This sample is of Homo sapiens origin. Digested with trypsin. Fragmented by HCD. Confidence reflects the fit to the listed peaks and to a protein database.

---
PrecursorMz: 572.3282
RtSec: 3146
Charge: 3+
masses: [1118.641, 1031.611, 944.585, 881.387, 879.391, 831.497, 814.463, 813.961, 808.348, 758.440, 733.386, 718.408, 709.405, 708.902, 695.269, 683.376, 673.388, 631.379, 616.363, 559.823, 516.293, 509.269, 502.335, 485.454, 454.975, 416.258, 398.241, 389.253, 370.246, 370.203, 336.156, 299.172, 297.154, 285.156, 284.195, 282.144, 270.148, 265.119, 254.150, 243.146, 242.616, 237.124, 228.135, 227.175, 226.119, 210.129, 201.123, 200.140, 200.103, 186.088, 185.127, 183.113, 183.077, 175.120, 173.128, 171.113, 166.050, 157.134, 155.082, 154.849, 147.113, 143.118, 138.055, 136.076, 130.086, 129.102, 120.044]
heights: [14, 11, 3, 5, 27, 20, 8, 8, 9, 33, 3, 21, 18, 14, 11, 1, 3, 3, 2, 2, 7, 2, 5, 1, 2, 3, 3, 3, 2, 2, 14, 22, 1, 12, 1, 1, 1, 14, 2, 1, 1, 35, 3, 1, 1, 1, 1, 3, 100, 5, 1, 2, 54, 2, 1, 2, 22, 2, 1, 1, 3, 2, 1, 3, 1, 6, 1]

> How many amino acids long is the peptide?
The peptide has 16 residues.

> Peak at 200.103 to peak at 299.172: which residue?
The spacing comes out at 99.069. That corresponds to valine (V), residue mass 99.068.

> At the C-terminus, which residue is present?
Lysine, symbol K.

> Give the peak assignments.
129.102 (y(1)-H2O), 130.086 (y(1)-NH3), 143.118 (VA-CO internal), 147.113 (y(1)), 171.113 (VA internal), 173.128 (LS-CO internal), 183.077 (b(2)-NH3), 183.113 (LS-H2O internal), 186.088 (AN internal), 200.103 (b(2)), 200.140 (QV-CO internal), 201.123 (LS internal), 227.175 (LL internal), 228.135 (QV internal), 243.146 (NK internal), 282.144 (b(3)-NH3), 285.156 (VAN internal), 299.172 (b(3)), 370.203 (b(4)), 389.253 (y(3)), 398.241 (VANL internal), 416.258 (y(7) 2+), 502.335 (y(4)), 559.823 (y(10) 2+), 616.363 (y(11) 2+), 631.379 (y(5)), 673.388 (y(12) 2+), 708.902 (y(13) 2+), 709.405 (y(13) 2+ M+1), 718.408 (y(6)), 758.440 (y(14) 2+), 813.961 (y(15)-NH3 2+), 814.463 (y(7)-NH3), 831.497 (y(7)), 944.585 (y(8)), 1031.611 (y(9)), 1118.641 (y(10))

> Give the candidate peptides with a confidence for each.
{"AQVANLSSLLSELNKK": "secure"}

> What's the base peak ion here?
The identity of the m/z 200.103 peak is b(2): the first 2 residues (AQ), charge 1+.

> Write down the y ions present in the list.
y1, y3, y4, y5, y6, y7, y8, y9, y10, y11, y12, y13 and y14.

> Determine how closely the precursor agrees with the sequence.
+0.2 ppm, based on a calculated m/z of 572.3281.

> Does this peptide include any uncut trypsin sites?
The peptide has 1, after K15.